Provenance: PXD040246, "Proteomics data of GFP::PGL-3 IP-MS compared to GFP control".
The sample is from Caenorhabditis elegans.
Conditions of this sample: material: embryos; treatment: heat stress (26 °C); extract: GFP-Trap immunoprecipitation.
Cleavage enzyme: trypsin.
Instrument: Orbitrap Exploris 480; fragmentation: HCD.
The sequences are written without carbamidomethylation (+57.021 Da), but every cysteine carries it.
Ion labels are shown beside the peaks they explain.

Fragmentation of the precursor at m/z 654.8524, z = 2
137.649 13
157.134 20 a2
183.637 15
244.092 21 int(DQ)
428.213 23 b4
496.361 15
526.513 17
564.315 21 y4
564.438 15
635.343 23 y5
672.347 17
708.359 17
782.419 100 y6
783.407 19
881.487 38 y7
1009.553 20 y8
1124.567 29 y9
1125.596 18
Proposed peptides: {"LADQVFALFER": 0.99}
Mods: none | Mass error: +2.2 ppm | Bonds covered: 6 of 10 | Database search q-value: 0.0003 | Protein match: Spliceosome associated factor 3, U4/U6 recycling protein (sart-3, Q17430) | Protein positions: 177-187 | Residues whose order the peaks leave open: L1-A2, L8-R11